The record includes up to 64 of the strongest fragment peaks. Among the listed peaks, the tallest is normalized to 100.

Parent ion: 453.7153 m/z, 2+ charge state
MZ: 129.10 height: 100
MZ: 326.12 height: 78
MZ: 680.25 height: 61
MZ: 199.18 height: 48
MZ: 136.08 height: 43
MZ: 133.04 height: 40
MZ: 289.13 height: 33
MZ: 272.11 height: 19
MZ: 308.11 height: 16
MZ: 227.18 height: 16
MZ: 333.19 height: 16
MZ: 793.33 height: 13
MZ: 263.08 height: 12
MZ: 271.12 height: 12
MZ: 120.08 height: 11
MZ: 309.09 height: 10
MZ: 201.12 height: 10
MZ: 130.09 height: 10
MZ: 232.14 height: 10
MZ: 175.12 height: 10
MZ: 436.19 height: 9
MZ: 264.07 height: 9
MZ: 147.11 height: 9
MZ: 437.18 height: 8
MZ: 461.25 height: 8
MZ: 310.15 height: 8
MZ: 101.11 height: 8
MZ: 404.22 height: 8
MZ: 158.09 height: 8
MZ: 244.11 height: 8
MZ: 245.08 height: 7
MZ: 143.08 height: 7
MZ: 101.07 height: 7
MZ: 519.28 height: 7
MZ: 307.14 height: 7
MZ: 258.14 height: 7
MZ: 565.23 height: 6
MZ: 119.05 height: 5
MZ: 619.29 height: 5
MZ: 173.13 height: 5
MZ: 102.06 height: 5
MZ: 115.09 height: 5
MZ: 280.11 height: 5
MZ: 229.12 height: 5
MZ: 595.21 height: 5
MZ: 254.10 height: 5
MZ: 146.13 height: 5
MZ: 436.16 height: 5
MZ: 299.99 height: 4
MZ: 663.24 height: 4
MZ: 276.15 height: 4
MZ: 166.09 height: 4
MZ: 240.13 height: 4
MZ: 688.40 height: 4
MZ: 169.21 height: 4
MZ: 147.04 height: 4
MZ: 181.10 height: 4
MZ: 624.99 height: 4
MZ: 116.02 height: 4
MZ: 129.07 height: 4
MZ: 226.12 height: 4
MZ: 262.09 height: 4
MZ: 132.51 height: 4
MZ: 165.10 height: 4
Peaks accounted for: {"y(1)": 147.11, "y(2)": 276.15, "y(3)": 436.19, "y(4)": 565.23, "y(5)": 680.25, "y(6)": 793.33, "b(2)": 227.18, "y(1)-H2O": 129.10, "y(1)-NH3": 130.09, "y(2)-H2O": 258.14, "a(2)": 199.18, "Imm-K": 101.11, "Imm-E": 102.06, "Imm-C(cam)": 133.04}
Interpretation: LLDEC[+57.0215]EK (confidence 0.99)
Modifications: carbamidomethylation on C5 | Calculated mass: 905.4164 Da | Error: -0.4 ppm | Share of listed intensity explained: 41% | Bonds covered: 6 of 6 | Protein match: BMA-HSP-110 (bma-hsp-110, A0A0K0IYH1) | Organism: Brugia malayi | Measured neutral mass: 905.416 Da | Order not shown by the fragments: none

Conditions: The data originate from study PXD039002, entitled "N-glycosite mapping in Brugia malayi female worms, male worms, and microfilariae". The sample analysed here came from Brugia malayi. enzyme=trypsin. Run on Q Exactive.